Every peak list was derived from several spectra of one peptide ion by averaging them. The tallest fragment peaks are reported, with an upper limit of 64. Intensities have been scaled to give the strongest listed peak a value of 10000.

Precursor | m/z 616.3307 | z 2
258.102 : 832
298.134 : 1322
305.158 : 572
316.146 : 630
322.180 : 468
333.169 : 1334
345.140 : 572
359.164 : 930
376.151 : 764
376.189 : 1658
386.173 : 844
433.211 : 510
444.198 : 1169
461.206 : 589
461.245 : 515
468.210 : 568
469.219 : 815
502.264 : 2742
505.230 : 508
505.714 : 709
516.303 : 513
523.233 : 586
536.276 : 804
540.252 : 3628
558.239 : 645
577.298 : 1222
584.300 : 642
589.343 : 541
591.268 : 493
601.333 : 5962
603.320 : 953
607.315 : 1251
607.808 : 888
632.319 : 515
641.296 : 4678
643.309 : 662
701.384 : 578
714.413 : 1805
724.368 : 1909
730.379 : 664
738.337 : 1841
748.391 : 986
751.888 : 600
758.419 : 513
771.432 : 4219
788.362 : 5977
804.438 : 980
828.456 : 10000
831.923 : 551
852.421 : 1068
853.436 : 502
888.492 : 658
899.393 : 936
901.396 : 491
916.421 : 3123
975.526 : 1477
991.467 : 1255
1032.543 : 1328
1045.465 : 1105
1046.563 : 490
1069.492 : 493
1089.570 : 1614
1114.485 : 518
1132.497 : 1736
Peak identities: 502.264 is y4, 601.333 is y5 +V, 714.413 is y6 +I, 771.432 is y7 +G, 828.456 is y8 +G, 975.526 is y9 +F, 1032.543 is y10 +G, 1089.570 is y11 +G, 461.206 is b6, 730.379 is b9 +GIV, 584.300 is y5-NH3, 386.173 is b5-H2O, 433.211 is a6, 607.315 is precursor-H2O++, 607.808 is precursor-NH3++
Leading candidate: AAGGFGGIVVNNR, very strong
Mods: none
Theoretical neutral mass: 1230.6469 Da
Bond coverage: 8 of 12
Stretches of unproven order: V10-R13

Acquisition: The sample originates from Zea mays. Fragmentation | CID.